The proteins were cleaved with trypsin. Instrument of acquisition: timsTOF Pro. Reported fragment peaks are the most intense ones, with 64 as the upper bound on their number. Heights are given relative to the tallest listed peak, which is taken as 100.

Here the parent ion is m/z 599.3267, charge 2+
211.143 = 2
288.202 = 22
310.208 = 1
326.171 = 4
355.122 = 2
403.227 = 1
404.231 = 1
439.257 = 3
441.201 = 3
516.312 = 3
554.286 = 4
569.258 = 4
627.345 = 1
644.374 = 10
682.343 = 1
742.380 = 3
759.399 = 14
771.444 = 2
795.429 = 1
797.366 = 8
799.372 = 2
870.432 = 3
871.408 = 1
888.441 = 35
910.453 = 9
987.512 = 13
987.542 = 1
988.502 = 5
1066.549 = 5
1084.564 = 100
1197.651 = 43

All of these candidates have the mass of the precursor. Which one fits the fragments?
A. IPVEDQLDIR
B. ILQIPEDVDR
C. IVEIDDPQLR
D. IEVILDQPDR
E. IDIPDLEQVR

Result: A, IPVEDQLDIR. Tally of matched b and y ions: 15 for A, 1 for B, 3 for C, 1 for D and 5 for E.

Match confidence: 0.99
Peak identities: y9 at 1084.564; precursor at 1197.651; y7 at 888.441; y2 at 288.202; y6 at 759.399; y8 at 987.512; y5 at 644.374; b8 at 910.453; y9-H2O at 1066.549; internal-PVE at 326.171; b5 at 554.286; internal-PVEDQ at 569.258; y4 at 516.312; y6-NH3 at 742.380; y7-H2O at 870.432; b4 at 439.257; internal-PVED at 441.201; b2 at 211.143; b7 at 795.429; b6 at 682.343; b3 at 310.208; y5-NH3 at 627.345; y3 at 403.227; y7-NH3 at 871.408